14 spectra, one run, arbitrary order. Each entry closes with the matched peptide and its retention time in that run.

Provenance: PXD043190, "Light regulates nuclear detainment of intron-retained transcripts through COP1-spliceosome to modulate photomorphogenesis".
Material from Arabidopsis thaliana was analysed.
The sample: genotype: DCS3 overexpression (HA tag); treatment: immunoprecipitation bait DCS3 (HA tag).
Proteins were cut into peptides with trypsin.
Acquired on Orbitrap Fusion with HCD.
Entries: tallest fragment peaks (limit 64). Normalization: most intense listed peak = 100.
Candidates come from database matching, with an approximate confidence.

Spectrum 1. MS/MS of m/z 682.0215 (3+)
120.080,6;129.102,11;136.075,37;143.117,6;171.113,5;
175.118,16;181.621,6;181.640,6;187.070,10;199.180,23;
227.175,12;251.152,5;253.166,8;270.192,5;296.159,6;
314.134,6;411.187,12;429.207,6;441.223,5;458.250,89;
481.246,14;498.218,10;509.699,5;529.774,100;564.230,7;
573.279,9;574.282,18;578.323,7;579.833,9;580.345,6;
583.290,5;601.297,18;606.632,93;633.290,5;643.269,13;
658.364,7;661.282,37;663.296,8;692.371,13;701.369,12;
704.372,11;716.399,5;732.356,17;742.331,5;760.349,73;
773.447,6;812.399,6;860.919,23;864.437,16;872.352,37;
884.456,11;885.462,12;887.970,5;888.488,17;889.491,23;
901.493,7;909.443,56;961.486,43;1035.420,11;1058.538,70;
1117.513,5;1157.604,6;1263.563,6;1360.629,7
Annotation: 175.12 y1 +R; 458.25 y3 +PW; 573.28 y4 +D; 701.37 y5 +K; 864.44 y6 +Y; 961.49 y7 +P; 481.25 y7^2; 1058.54 y8 +P; 529.77 y8^2; 1157.60 y9 +V; 812.40 y13^2; 860.92 y14^2 +P; 574.28 y14^3; 909.44 y15^2 +P; 606.63 y15^3; 227.18 b2 +LL; 441.22 y3-NH3; 199.18 a2; 296.16 int PPT; 314.13 int PTD; 411.19 int PPTD; 498.22 int PPTDS; 564.23 int PTDSY; 601.30 int PPYKD; 661.28 int PPTDSY; 663.30 int PTDSYV; 136.08 imm Y
Call: LLPPTDSYVPPYKDPWR (99%)
tR = 88.1 min

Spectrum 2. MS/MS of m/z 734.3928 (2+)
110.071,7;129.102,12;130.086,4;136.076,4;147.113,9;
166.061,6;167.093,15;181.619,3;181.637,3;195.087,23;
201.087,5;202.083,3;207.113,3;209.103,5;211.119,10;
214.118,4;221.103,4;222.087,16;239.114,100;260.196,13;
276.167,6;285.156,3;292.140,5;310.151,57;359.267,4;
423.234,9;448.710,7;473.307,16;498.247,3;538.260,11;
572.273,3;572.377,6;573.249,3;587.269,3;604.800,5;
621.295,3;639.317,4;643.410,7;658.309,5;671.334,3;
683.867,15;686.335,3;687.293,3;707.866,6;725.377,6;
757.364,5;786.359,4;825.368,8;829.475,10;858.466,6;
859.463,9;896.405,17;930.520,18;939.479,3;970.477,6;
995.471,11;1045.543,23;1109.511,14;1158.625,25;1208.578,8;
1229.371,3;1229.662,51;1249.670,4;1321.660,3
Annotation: 147.11 y1 +K; 260.20 y2 +L; 359.27 y3 +V; 473.31 y4 +N; 572.38 y5 +V; 643.41 y6 +A; 829.48 y8 +GE; 930.52 y9 +T; 1045.54 y10 +D; 1158.63 y11 +L; 1229.66 y12 +A; 683.87 y13^2 +H; 239.11 b2 +TH; 310.15 b3 +A; 423.23 b4 +L; 538.26 b5 +D; 639.32 b6 +T; 825.37 b8 +GE; 896.41 b9 +A; 448.71 b9^2; 995.47 b10 +V; 498.25 b10^2; 1109.51 b11 +N; 1208.58 b12 +V; 604.80 b12^2; 1321.66 b13 +L; 129.10 y1-H2O; 130.09 y1-NH3; 221.10 b2-H2O; 292.14 b3-H2O; 621.30 b6-H2O; 211.12 a2; 725.38 precursor-H2O^2; 201.09 int EA; 209.10 int HA; 214.12 int VN; 285.16 int AVN; 110.07 imm H
Call: THALDTGEAVNVLK (99%)
tR = 53.9 min

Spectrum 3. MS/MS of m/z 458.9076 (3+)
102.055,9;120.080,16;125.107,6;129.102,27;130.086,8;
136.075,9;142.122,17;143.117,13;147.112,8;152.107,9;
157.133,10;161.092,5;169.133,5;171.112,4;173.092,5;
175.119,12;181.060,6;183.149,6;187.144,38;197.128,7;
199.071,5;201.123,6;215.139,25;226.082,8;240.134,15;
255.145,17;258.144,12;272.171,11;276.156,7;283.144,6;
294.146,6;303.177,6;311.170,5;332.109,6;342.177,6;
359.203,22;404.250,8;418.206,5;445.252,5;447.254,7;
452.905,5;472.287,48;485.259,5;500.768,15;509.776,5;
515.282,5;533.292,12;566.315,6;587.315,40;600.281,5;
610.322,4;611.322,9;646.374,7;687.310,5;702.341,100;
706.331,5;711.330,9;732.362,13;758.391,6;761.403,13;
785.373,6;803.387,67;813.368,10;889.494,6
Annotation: 147.11 y1 +K; 276.16 y2 +E; 404.25 y3 +K; 533.29 y4 +E; 646.37 y5 +I; 761.40 y6 +D; 889.49 y7 +K; 445.25 y7^2; 509.78 y8^2 +E; 566.32 y9^2 +I; 129.10 y1-H2O; 130.09 y1-NH3; 258.14 y2-H2O; 515.28 y4-H2O; 500.77 y8-H2O^2; 226.08 b2-H2O; 711.33 b6-H2O; 102.06 a1; 452.91 precursor-H2O^3
Call: ENIEKDIEKEK (99%)
tR = 28.9 min

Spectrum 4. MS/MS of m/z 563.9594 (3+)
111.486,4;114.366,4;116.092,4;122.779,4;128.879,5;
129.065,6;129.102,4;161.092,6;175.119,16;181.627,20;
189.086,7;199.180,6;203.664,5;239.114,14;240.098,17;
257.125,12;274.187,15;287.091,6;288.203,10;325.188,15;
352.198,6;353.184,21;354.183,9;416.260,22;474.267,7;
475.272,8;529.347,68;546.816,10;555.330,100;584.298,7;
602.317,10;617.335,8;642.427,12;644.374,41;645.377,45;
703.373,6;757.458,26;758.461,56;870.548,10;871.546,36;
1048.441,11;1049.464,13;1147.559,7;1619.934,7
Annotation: 175.12 y1 +R; 288.20 y2 +L; 416.26 y3 +Q; 529.35 y4 +I; 642.43 y5 +I; 757.46 y6 +D; 189.09 b2 +TS; 602.32 b6; 703.37 b7 +T; 1048.44 b10 +DDD; 584.30 b6-H2O; 161.09 a2
Call: TSGKDITDDDIIQLR (99%)
tR = 64.8 min

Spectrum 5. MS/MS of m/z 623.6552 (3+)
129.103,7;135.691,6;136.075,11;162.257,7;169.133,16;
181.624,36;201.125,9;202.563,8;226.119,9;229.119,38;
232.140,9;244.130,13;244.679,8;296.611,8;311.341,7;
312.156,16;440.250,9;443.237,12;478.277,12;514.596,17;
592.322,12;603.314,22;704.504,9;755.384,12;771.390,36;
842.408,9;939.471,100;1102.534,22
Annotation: 232.14 y2 +GR; 478.28 y4 +FV; 592.32 y5 +N; 755.38 y6 +Y; 842.41 y7 +S; 939.47 y8 +P; 1102.53 y9 +Y; 771.39 y13^2; 514.60 y13^3; 229.12 b2 +LD; 201.13 a2; 244.13 int DK; 312.16 int DVP; 440.25 int PVDK; 603.31 int PVDKY; 136.08 imm Y
Call: LDVPVDKYPSYNFVGR (99%)
tR = 83.5 min

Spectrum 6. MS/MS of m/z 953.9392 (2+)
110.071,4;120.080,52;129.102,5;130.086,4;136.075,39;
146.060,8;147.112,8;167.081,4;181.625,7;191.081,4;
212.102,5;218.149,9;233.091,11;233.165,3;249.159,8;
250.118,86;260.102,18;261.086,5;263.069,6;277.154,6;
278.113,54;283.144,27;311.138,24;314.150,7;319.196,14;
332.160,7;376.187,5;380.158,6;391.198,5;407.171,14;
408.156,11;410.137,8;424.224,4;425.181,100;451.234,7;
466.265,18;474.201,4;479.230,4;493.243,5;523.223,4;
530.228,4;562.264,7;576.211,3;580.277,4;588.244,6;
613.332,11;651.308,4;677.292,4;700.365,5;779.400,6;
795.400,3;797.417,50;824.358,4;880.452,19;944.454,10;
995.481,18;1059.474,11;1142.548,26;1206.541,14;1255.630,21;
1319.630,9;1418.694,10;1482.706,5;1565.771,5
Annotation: 147.11 y1 +K; 218.15 y2 +A; 319.20 y3 +T; 466.27 y4 +F; 613.33 y5 +F; 700.37 y6 +S; 797.42 y7 +P; 944.45 y8 +M(+15.99); 1059.47 y9 +D; 1206.54 y10 +F; 1319.63 y11 +L; 1482.71 y12 +Y; 278.11 b2 +NY; 425.18 b3 +F; 588.24 b4 +Y; 129.10 y1-H2O; 130.09 y1-NH3; 779.40 y7-H2O; 880.45 y8-CH4SO; 995.48 y9-CH4SO; 1142.55 y10-CH4SO; 1255.63 y11-CH4SO; 651.31 y11-H2O^2; 1418.69 y12-CH4SO; 1565.77 y13-CH4SO; 260.10 b2-H2O; 261.09 b2-NH3; 407.17 b3-H2O; 408.16 b3-NH3; 250.12 a2; 249.16 int YL-CO; 263.07 int DM(+15.99); 277.15 int YL; 283.14 int YF-CO; 311.14 int YF; 314.15 int PSF-H2O; 332.16 int PSF; 376.19 int LFD; 410.14 int FDM(+15.99); 424.22 int FYL; 474.20 int YFY; 479.23 int PSFF; 523.22 int LFDM(+15.99); 580.28 int PSFFT; 120.08 imm F; 136.08 imm Y
Call: NYFYLFDM(+15.99)PSFFTAK (99%)
tR = 112.8 min

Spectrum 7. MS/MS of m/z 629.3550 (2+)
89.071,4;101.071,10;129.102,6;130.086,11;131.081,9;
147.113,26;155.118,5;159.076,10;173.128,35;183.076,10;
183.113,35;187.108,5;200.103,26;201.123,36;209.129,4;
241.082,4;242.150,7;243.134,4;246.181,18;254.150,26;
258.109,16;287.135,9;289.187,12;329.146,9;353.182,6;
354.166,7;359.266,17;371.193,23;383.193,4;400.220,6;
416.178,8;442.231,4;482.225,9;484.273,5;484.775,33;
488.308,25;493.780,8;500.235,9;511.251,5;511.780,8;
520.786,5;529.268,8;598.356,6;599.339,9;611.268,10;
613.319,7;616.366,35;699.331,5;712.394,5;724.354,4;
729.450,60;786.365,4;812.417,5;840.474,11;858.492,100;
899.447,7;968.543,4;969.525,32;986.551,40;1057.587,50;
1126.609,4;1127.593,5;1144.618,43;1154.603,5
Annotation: 147.11 y1 +K; 246.18 y2 +V; 359.27 y3 +L; 488.31 y4 +E; 616.37 y5 +Q; 729.45 y6 +L; 858.49 y7 +E; 986.55 y8 +Q; 493.78 y8^2; 1057.59 y9 +A; 1144.62 y10 +S; 201.12 b2 +LS; 400.22 b4 +AQ; 899.45 b8; 129.10 y1-H2O; 130.09 y1-NH3; 598.36 y5-H2O; 599.34 y5-NH3; 840.47 y7-H2O; 968.54 y8-H2O; 969.53 y8-NH3; 484.78 y8-H2O^2; 520.79 y9-NH3^2; 1126.61 y10-H2O; 1127.59 y10-NH3; 183.11 b2-H2O; 254.15 b3-H2O; 383.19 b4-NH3; 511.25 b5-H2O; 173.13 a2; 131.08 int SA-CO; 159.08 int SA; 200.10 int AQ; 242.15 int LQ; 243.13 int EL; 258.11 int QE; 287.14 int SAQ; 329.15 int AQE; 353.18 int QEL-H2O; 371.19 int QEL; 416.18 int SAQE; 442.23 int AQEL; 484.27 int LQEL; 500.24 int ELQE; 101.07 imm Q
Call: LSAQELQELVK (99%)
tR = 85.3 min

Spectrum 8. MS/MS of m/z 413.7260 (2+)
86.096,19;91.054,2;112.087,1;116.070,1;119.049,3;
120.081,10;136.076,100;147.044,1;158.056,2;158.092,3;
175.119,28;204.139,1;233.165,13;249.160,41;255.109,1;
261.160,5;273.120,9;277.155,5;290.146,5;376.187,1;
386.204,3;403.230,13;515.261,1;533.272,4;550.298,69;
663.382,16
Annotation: 403.23 y4; 550.30 y5 +F; 663.38 y6 +I; 277.16 b2 +YI; 386.20 y4-NH3; 533.27 y5-NH3; 249.16 a2; 233.17 int IF-CO; 261.16 int IF; 86.10 imm L/I; 120.08 imm F; 136.08 imm Y
Call: YIFANAK (95%)
tR = 61.3 min

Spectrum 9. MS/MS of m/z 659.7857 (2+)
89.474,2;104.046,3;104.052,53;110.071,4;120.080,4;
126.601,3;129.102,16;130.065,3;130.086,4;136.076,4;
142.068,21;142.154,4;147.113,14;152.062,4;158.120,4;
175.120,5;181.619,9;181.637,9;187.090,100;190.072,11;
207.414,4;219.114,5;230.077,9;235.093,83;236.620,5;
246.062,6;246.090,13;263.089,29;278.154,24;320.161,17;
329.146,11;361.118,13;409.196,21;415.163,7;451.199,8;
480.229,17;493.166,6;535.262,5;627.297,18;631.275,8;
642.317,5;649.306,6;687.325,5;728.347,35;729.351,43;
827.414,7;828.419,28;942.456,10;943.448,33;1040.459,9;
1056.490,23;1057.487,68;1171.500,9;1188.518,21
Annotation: 147.11 y1 +K; 278.15 y2 +M; 409.20 y3 +M; 480.23 y4 +A; 627.30 y5 +F; 728.35 y6 +T; 827.41 y7 +V; 942.46 y8 +D; 1056.49 y9 +N; 263.09 b2 +MM; 129.10 y1-H2O; 130.09 y1-NH3; 235.09 a2; 320.16 int TFA; 329.15 int NDV; 361.12 int MND; 451.20 int TFAM; 104.05 imm M; 120.08 imm F
Call: MMNDVTFAMMK (99%)
tR = 82.8 min

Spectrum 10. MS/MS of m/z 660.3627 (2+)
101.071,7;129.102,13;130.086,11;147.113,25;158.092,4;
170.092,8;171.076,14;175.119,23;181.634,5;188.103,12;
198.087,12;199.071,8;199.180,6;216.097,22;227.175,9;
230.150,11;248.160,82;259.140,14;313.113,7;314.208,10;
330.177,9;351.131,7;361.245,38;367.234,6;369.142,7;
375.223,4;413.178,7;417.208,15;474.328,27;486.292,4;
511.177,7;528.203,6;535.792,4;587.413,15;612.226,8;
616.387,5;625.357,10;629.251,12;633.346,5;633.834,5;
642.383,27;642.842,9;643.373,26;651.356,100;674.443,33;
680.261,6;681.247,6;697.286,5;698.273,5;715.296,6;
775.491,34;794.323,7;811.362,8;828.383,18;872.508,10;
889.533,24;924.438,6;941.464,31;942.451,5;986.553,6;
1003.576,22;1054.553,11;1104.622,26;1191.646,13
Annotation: 147.11 y1 +K; 248.16 y2 +T; 361.25 y3 +I; 474.33 y4 +L; 587.41 y5 +L; 674.44 y6 +S; 775.49 y7 +T; 889.53 y8 +N; 1003.58 y9 +N; 1104.62 y10 +T; 1191.65 y11 +S; 216.10 b2 +QS; 129.10 y1-H2O; 130.09 y1-NH3; 230.15 y2-H2O; 872.51 y8-NH3; 986.55 y9-NH3; 198.09 b2-H2O; 199.07 b2-NH3; 413.18 b4-H2O; 528.20 b5-NH3; 629.25 b6-NH3; 715.30 b7-H2O; 828.38 b8-H2O; 941.46 b9-H2O; 942.45 b9-NH3; 1054.55 b10-H2O; 101.07 a1; 188.10 a2; 651.36 precursor-H2O^2; 199.18 int LL-CO; 227.18 int LL; 314.21 int SLL
Call: QSTNNTSLLITK (99%)
tR = 42.9 min

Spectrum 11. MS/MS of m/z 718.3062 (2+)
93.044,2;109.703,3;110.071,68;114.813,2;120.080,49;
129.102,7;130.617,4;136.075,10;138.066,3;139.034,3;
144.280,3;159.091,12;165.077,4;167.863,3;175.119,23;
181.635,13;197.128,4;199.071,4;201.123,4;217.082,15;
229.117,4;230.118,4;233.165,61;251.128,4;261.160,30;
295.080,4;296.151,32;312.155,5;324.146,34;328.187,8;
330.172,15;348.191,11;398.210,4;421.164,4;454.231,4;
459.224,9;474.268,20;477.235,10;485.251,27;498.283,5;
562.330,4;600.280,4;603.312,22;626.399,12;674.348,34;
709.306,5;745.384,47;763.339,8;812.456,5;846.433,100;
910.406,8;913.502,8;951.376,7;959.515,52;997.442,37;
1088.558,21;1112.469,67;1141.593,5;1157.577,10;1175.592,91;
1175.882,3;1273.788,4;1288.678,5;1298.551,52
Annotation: 175.12 y1 +R; 485.25 y3 +FY; 600.28 y4 +D; 763.34 y5 +Y; 910.41 y6 +F; 997.44 y7 +S; 1112.47 y8 +D; 1298.55 y9 +W; 324.15 b2 +HW; 951.38 b7; 421.16 b3-H2O; 296.15 a2; 709.31 precursor-H2O^2; 110.07 imm H; 120.08 imm F; 136.08 imm Y; 159.09 imm W
Call: HWDSFYDFYR (99%)
tR = 86.4 min

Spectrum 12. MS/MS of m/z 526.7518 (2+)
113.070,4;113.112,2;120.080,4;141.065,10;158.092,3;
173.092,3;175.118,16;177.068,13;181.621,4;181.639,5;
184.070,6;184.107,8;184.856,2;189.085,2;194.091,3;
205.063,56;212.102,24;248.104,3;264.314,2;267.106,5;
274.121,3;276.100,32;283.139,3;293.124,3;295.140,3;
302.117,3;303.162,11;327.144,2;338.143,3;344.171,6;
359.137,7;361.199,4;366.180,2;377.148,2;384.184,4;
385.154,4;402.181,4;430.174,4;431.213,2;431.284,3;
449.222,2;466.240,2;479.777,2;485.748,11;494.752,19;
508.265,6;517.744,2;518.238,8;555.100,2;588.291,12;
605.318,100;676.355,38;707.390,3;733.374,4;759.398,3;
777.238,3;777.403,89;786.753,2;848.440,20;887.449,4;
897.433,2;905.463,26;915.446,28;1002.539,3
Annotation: 175.12 y1 +R; 361.20 y2 +W; 508.27 y3 +F; 605.32 y4 +P; 303.16 y4^2; 676.36 y5 +A; 777.40 y6 +T; 848.44 y7 +A; 905.46 y8 +G; 205.06 b2 +M(+15.99)G; 276.10 b3 +A; 377.15 b4 +T; 158.09 y1-NH3; 344.17 y2-NH3; 588.29 y4-NH3; 759.40 y6-H2O; 887.45 y8-H2O; 141.07 b2-CH4SO; 212.10 b3-CH4SO; 359.14 b4-H2O; 384.18 b5-CH4SO; 430.17 b5-H2O; 177.07 a2; 248.10 a3; 494.75 precursor-CH4SO^2; 517.74 precursor-H2O^2; 518.24 precursor-NH3^2; 173.09 int AT; 120.08 imm F
Call: M(+15.99)GATAPFWR (99%)
tR = 56.5 min

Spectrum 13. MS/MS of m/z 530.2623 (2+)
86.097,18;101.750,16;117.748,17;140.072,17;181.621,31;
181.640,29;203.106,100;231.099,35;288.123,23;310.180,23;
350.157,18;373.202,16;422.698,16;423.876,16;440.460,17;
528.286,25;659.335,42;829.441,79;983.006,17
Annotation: 310.18 y2 +YK; 528.29 y4 +AF; 659.34 y5 +M; 829.44 y7 +GI; 231.10 b2 +TE; 288.12 b3 +G; 203.11 a2; 350.16 int MAF; 86.10 imm L/I
Call: TEGIMAFYK (99%)
tR = 68.5 min

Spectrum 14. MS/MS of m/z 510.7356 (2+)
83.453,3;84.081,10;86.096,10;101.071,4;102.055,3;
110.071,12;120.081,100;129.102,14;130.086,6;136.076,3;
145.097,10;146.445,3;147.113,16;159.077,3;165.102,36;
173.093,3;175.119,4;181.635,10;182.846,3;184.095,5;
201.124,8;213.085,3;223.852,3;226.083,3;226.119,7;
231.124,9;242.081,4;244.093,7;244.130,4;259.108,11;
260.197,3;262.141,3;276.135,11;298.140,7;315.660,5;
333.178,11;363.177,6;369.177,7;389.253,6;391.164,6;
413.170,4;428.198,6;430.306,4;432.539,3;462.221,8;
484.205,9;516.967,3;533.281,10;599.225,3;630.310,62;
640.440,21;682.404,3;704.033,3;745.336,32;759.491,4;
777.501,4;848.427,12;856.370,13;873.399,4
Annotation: 147.11 y1 +K; 262.14 y2 +D; 333.18 y3 +A; 462.22 y4 +E; 630.31 y6 +PA; 315.66 y6^2; 745.34 y7 +D; 873.40 y8 +Q; 276.14 b2 +FQ; 391.16 b3 +D; 129.10 y1-H2O; 130.09 y1-NH3; 244.13 y2-H2O; 856.37 y8-NH3; 428.20 y8-H2O^2; 259.11 b2-NH3; 244.09 int QD; 298.14 int PAE; 369.18 int PAEA; 413.17 int DPAE; 484.21 int PAEAD; 84.08 imm K-NH3; 101.07 imm Q; 102.06 imm E; 120.08 imm F
Call: FQDPAEADK (99%)
tR = 24.5 min